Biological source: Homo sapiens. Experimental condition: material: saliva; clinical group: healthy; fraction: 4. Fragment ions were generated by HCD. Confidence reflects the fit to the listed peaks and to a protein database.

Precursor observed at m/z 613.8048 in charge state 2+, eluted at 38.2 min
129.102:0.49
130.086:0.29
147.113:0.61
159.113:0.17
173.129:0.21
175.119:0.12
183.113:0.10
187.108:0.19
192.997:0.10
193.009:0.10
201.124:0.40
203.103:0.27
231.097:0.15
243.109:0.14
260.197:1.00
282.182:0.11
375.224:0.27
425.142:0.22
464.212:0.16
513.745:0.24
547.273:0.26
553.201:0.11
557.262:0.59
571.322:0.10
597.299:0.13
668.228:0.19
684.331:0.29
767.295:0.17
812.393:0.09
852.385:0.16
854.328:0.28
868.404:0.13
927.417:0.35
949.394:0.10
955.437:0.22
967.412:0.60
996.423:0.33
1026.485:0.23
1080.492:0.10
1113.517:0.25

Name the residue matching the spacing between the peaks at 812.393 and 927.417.
Difference 115.024, in line with aspartate (D) (residue mass 115.027).

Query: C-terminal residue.
Lysine, symbol K.

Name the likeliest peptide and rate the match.
#1 ISVDQHGDN[Deamidated]LK [99%]

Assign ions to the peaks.
y1-H2O 129.102; y1-NH3 130.086; y1 147.113; internal SV-CO 159.113; a2 173.129; b2-H2O 183.113; internal SV 187.108; b2 201.124; y2 260.197; b3-H2O 282.182; y3 375.224; internal HGDN[Deamidated] 425.142; y8++ 464.212; y9++ 513.745; y5 547.273; y10++ 557.262; y6 684.331; y7 812.393; b8 852.385; y8 927.417; b9-H2O 949.394; b9 967.412; y9 1026.485; b10 1080.492; y10 1113.517

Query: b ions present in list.
b2, b8, b9 and b10.